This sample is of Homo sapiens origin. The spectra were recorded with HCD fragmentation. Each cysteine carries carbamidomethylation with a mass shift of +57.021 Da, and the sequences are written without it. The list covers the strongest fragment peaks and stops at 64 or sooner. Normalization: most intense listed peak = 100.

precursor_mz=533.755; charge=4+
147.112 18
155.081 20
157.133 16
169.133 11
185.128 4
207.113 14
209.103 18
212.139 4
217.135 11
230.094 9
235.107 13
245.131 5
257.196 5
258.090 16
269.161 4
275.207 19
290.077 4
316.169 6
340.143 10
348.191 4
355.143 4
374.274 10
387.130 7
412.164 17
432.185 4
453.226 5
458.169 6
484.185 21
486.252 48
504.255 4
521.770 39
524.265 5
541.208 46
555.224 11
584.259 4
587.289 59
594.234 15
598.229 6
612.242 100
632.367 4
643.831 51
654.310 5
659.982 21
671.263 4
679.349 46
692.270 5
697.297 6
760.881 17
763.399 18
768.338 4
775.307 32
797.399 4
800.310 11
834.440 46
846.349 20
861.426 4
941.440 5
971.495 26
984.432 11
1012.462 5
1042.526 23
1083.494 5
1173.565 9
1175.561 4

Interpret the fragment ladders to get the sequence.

The precursor appears at m/z 533.755 with charge 4+; its neutral mass is 2130.991 Da.

The y series is read from the C-terminus and starts from water plus a proton (19.018):
y1 147.112: +128.094 = K
y2 275.207: +128.095 = K
y3 374.274: +99.067 = V
y5 632.367: +258.093 = a gap consistent with E + E
y6 763.399: +131.032 = M
y7 834.440: +71.041 = A
y8 971.495: +137.055 = H
y9 1042.526: +71.031 = A
y10 1173.565: +131.039 = M
How far from the last y ion to MH+? 958.43 = an unassigned stretch

Reading the b ions from the N-terminus, with a proton (1.007) as the start:
b2 155.081: +154.074 = a gap (could be G + P, in either order)
b4 412.164: +257.083 = a gap (could be C(+57.02) + P, or E + Q, in either order)
b5 541.208: +129.044 = E
b6 612.242: +71.034 = A
b7 775.307: +163.065 = Y
b8 846.349: +71.042 = A

The complement of y 1173.565 lies 113.09 from b 846.349: L/I

Sequence with mass gaps: [154.074][257.083]EAYALMAHAM[258.093]VKK. Leu and Ile weigh the same, so both are written L.

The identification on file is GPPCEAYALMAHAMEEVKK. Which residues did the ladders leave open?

154.074 = GP (calculated 154.074)
257.083 = PC[Carbamidomethyl] (calculated 257.083)
258.093 = EE (calculated 258.085)
Calculated mass 2130.990 Da; observed 2130.991 Da.

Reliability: very strong, 98%
Peak identities: 147.11 is y1, 155.08 is b2, 157.13 is internal AL-28, 185.13 is internal AL, 207.11 is internal AY-28, 209.10 is internal AH, 217.14 is internal LM-28, 230.09 is internal PC-28, 235.11 is internal AY, 245.13 is internal LM, 257.20 is y2-18, 258.09 is internal PC, 275.21 is y2, 290.08 is internal CE, 316.17 is internal ALM, 340.14 is internal MAH, 348.19 is internal YAL, 355.14 is internal PPC, 374.27 is y3, 387.13 is internal PCE, 412.16 is b4, 453.23 is internal LMAH, 458.17 is internal PCEA, 484.19 is internal PPCE, 486.25 is y8(2+), 521.77 is y9(2+), 541.21 is b5, 555.22 is internal PPCEA, 587.29 is y10(2+), 594.23 is b6-18, 612.24 is b6, 632.37 is y5, 643.83 is y11(2+), 659.98 is y17(3+), 679.35 is y12(2+), 692.27 is internal PCEAYA, 760.88 is y13(2+), 763.40 is y6, 775.31 is b7, 834.44 is y7, 846.35 is b8, 971.50 is y8, 984.43 is b18-18(2+), 1042.53 is y9, 1173.57 is y10